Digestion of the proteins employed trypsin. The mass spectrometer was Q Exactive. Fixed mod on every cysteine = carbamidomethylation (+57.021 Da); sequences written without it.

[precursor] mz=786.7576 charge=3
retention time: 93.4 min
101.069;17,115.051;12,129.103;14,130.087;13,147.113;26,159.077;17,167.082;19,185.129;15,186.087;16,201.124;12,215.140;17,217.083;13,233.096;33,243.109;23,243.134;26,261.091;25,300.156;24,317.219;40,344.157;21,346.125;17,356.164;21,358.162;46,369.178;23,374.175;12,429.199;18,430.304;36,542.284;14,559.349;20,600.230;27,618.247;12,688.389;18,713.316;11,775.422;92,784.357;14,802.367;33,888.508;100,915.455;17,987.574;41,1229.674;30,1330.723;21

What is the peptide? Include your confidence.
EMLEDIAILTGGQVISEELGLK, almost certain

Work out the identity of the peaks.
[(115.051, "GG internal"), (129.103, "y1-H2O"), (130.087, "y1-NH3"), (147.113, "y1"), (159.077, "TG internal"), (185.129, "IA internal"), (186.087, "GQ internal"), (201.124, "IS internal"), (215.140, "LT internal"), (217.083, "SE internal"), (233.096, "a2"), (243.109, "GGQ internal"), (243.134, "LE internal"), (261.091, "b2"), (300.156, "DIA internal"), (317.219, "y3"), (344.157, "TGGQ internal"), (346.125, "SEE internal"), (356.164, "b3-H2O"), (358.162, "LED internal"), (374.175, "b3"), (429.199, "EDIA internal"), (430.304, "y4"), (559.349, "y5"), (600.230, "b5-H2O"), (618.247, "b5"), (688.389, "y6"), (713.316, "b6-H2O"), (775.422, "y7"), (784.357, "b7-H2O"), (802.367, "b7"), (888.508, "y8"), (915.455, "b8"), (987.574, "y9"), (1229.674, "y12"), (1330.723, "y13")]